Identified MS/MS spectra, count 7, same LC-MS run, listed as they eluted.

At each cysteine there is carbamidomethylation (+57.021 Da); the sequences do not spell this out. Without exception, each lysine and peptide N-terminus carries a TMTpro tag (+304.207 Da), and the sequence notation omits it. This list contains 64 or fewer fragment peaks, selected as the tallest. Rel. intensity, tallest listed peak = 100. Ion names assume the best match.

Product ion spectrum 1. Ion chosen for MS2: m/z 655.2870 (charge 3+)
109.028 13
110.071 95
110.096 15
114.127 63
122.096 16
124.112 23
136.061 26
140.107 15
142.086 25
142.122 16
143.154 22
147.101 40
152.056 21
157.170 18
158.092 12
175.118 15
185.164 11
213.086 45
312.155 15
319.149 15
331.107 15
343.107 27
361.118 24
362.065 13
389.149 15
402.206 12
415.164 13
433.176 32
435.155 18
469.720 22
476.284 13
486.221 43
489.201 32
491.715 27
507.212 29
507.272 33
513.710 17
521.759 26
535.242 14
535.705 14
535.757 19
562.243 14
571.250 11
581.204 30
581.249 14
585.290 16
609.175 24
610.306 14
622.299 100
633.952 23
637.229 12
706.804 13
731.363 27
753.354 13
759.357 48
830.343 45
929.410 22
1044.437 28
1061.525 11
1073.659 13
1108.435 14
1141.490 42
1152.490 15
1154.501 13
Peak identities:
- 110.071: H immonium
- 158.092: y1-NH3
- 175.118: y1
- 312.155: internal-PDV
- 486.221: b6 2+
- 507.272: b2
- 535.757: b7 2+
- 585.290: b8 2+
- 622.299: b3
- 633.952: prec-CH4SO 3+
- 706.804: b9 2+
- 731.363: a4
- 759.357: b4
- 830.343: y6-CH4SO
- 929.410: y7-CH4SO
- 1044.437: y8-CH4SO
- 1108.435: y8
- 1141.490: y9-CH4SO
Top candidate: SDDHPDVVY[+79.9663]ETM[+15.9949]R (0.99)
Backbone bonds with an ion: 9 of 12; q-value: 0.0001; Protein's organism: Homo sapiens

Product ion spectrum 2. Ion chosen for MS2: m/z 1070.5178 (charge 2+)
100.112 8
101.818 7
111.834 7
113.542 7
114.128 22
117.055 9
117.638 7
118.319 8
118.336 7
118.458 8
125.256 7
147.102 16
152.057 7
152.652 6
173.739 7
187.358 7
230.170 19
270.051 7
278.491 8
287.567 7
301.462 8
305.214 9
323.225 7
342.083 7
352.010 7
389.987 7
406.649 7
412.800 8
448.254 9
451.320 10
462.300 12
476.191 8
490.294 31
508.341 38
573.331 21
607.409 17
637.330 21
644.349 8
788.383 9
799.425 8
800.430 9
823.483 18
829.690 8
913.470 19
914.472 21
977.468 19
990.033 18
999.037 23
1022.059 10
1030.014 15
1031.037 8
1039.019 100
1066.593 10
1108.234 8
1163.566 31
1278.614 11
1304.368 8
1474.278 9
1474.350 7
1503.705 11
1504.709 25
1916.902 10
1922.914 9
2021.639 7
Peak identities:
- 305.214: tag ion
- 451.320: y1
- 462.300: a2
- 490.294: b2
- 508.341: y2
- 573.331: b3-CH4SO
- 607.409: y3
- 637.330: b3
- 799.425: b5-CH4SO
- 800.430: b5-CH4SO iso1
- 823.483: y5
- 913.470: b6-CH4SO
- 914.472: b6-CH4SO iso1
- 977.468: b6
- 1163.566: y7
- 1503.705: y10
Top candidate: GQM[+15.9949]PENPY[+79.9663]SEVGK (0.99)
Backbone bonds with an ion: 7 of 12; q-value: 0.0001; Protein's organism: Homo sapiens

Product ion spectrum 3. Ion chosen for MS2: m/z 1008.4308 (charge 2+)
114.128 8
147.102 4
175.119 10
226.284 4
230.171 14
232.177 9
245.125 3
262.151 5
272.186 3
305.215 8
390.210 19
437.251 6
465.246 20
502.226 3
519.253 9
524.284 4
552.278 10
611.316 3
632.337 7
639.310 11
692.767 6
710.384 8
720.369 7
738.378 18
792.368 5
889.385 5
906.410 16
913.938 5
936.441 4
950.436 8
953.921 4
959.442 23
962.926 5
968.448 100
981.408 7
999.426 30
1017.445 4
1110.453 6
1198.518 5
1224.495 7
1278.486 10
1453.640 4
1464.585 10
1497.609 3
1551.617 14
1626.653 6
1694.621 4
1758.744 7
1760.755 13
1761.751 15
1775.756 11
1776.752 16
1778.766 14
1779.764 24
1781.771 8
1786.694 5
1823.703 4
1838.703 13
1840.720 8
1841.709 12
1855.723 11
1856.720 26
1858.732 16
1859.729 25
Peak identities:
- 175.119: y1
- 245.125: y2-NH3
- 262.151: y2
- 305.215: tag ion
- 390.210: y3
- 437.251: a1
- 465.246: b1
- 502.226: y4-NH3
- 519.253: y4
- 524.284: a2
- 552.278: b2
- 611.316: a3
- 632.337: y5
- 639.310: b3
- 710.384: a4
- 720.369: b4-H2O
- 738.378: b4
- 792.368: y6
- 889.385: y7-NH3
- 906.410: y7
- 959.442: prec-H3PO4 2+
- 981.408: b5
- 999.426: prec-H2O 2+
- 1017.445: y8-H2O
- 1110.453: b6
- 1224.495: b7
- 1278.486: y9
- 1464.585: y11
- 1497.609: b9
- 1551.617: y12
- 1626.653: b10
Top candidate: CSSVY[+79.9663]ENCLEQSR (0.99)
Backbone bonds with an ion: 12 of 12; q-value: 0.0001; Protein's organism: Homo sapiens

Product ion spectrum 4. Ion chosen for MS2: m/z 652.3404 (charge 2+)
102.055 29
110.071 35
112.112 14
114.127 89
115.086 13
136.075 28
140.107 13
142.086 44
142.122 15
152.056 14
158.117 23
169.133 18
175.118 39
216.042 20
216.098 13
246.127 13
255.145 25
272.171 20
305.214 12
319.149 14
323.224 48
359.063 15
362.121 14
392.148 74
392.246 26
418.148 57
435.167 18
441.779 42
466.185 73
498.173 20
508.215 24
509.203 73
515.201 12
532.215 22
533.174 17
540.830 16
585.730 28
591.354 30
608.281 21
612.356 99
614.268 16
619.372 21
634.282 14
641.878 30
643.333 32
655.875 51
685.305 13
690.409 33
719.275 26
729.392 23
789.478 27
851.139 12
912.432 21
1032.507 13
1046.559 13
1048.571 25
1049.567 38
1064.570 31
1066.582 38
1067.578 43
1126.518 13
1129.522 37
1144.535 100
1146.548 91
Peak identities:
- 136.075: Y immonium
- 175.118: y1
- 216.042: Y(ph) immonium
- 255.145: y2-NH3
- 272.171: y2
- 305.214: tag ion
- 392.246: b1
- 498.173: y3-NH3
- 515.201: y3
- 614.268: y4
- 619.372: b3
- 643.333: prec-H2O 2+
- 685.305: y5
- 690.409: b4
- 789.478: b5
- 912.432: y7
- 1032.507: b6
Top candidate: SLNAVY[+79.9663]PR (0.99)
Backbone bonds with an ion: 6 of 7; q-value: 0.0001; Protein's organism: Homo sapiens

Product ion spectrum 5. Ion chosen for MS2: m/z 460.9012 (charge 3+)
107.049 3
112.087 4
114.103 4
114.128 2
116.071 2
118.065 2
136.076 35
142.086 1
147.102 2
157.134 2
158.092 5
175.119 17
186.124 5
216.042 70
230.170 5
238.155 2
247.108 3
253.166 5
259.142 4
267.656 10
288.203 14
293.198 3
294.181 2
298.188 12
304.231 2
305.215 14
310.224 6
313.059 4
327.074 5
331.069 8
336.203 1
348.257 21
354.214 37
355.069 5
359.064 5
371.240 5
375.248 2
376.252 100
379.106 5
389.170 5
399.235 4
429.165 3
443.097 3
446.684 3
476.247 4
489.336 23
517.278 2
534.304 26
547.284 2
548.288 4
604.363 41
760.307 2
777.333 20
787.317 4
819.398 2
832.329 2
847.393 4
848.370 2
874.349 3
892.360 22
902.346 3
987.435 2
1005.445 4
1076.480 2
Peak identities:
- 112.087: R-NH3 immonium
- 136.076: Y immonium
- 158.092: y1-NH3
- 175.119: y1
- 216.042: Y(ph) immonium
- 305.215: tag ion
- 348.257: a1
- 376.252: b1
- 446.684: y6 2+
- 489.336: b2
- 548.288: y4
- 874.349: y6-H2O
- 892.360: y6
- 987.435: y7-H2O
- 1005.445: y7
Top candidate: ALY[+79.9663]TFEPR (0.90)
Backbone bonds with an ion: 4 of 7; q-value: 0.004; Protein's organism: Homo sapiens

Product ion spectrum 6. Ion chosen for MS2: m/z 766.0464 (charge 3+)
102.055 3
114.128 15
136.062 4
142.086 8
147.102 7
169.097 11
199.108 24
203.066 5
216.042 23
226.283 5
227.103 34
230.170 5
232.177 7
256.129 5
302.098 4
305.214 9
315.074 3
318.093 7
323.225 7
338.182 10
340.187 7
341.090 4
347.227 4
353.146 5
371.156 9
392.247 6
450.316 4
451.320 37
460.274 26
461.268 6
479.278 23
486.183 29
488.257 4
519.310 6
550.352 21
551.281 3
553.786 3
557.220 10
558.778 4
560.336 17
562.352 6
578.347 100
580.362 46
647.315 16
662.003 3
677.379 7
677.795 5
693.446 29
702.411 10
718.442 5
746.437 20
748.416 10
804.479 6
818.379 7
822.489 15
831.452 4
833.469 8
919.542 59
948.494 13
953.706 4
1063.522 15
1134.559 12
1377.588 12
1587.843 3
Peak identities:
- 102.055: E immonium
- 169.097: internal-PA
- 199.108: internal-PE-CO
- 203.066: internal-SD
- 216.042: Y(ph) immonium
- 227.103: internal-PE
- 256.129: internal-PAS
- 302.098: internal-DDA
- 305.214: tag ion
- 315.074: internal-AY[+79.9663]
- 318.093: internal-SDD
- 340.187: internal-PEI
- 341.090: internal-Y[+79.9663]P
- 347.227: y3 2+
- 371.156: internal-PASD
- 392.247: b1
- 451.320: y1
- 460.274: y5 2+
- 461.268: b2-H2O
- 479.278: b2
- 486.183: internal-PASDD
- 550.352: a3
- 557.220: internal-PASDDA
- 560.336: b3-H2O
- 562.352: y2-H2O
- 578.347: b3
- 580.362: y2
- 693.446: y3
- 718.442: a5
- 746.437: b5
- 804.479: y4-H2O
- 822.489: y4
- 833.469: b6
- 919.542: y5
- 948.494: b7
- 1063.522: b8
- 1134.559: b9
- 1377.588: b10
Top candidate: SSVPASDDAY[+79.9663]PEIEK (0.99)
Backbone bonds with an ion: 13 of 14; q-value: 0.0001

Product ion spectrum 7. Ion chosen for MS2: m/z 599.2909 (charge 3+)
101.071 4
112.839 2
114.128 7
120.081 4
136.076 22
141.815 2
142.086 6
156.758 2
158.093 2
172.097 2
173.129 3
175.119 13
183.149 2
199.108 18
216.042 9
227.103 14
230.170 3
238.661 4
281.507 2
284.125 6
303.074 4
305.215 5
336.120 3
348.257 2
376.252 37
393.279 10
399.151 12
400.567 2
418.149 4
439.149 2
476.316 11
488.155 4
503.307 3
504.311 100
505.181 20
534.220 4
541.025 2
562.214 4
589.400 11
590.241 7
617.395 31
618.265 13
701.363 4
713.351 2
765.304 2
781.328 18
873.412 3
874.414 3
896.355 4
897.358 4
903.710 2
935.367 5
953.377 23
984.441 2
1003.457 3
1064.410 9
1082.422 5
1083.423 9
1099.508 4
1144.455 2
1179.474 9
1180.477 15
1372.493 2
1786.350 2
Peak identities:
- 101.071: Q immonium
- 136.076: Y immonium
- 158.093: y1-NH3
- 175.119: y1
- 199.108: internal-PE-CO
- 216.042: Y(ph) immonium
- 227.103: internal-PE
- 284.125: internal-PEG
- 305.215: tag ion
- 336.120: internal-GDY
- 348.257: a1
- 376.252: b1
- 399.151: internal-PEGD
- 418.149: y2
- 476.316: a2
- 488.155: y3-NH3
- 504.311: b2
- 505.181: y3
- 562.214: internal-PEGDY
- 589.400: a3
- 590.241: y9 2+
- 617.395: b3
- 618.265: y4
- 781.328: y5
- 896.355: y6
- 897.358: y6 iso1
- 935.367: y7-H2O
- 953.377: y7
- 1064.410: y8-H2O
- 1082.422: y8
- 1179.474: y9
Top candidate: AQIPEGDYLSY[+79.9663]R (0.99)
Backbone bonds with an ion: 11 of 11; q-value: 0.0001; Protein's organism: Homo sapiens

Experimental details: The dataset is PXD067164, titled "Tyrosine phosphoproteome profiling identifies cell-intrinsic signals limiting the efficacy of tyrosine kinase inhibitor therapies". Taxon: Homo sapiens. Proteolytic enzyme: trypsin. The instrument in this experiment was Orbitrap Exploris 480; ions were fragmented by HCD.